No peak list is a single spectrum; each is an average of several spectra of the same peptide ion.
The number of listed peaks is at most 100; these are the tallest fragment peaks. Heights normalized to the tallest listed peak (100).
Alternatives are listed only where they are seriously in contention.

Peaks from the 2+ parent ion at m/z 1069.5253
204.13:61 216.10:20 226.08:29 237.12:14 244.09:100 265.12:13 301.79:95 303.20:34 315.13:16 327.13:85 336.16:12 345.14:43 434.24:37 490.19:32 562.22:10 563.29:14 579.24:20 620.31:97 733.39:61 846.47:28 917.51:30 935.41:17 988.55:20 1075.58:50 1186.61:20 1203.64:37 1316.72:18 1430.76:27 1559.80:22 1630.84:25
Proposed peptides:
1) NETYAENLQSAAIIGEMVGK - 0.99
Mods: none | Molecular formula: C91H148N24O33S | Explained intensity: 91% | Protein's organism: Escherichia coli
What each peak is: 244.09 = b2; 620.31 = y6; 327.13 = b3-H2O; 733.39 = y7; 204.13 = y2; 1075.58 = y11; 345.14 = b3; 434.24 = y4; 1203.64 = y12; 303.20 = y3; 490.19 = b4-H2O; 917.51 = y9; 226.08 = b2-H2O; 846.47 = y8; 1430.76 = y14; 1630.84 = y16; 1559.80 = y15; 216.10 = a2; 1186.61 = y12-NH3; 579.24 = b5; 988.55 = y10; 1316.72 = y13; 935.41 = b8; 315.13 = int(AEN); 237.12 = int(TY-CO); 563.29 = y5; 265.12 = int(TY); 336.16 = int(TYA); 562.22 = b5-NH3

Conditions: The sample was obtained from Escherichia coli. Fragment ions were generated by HCD.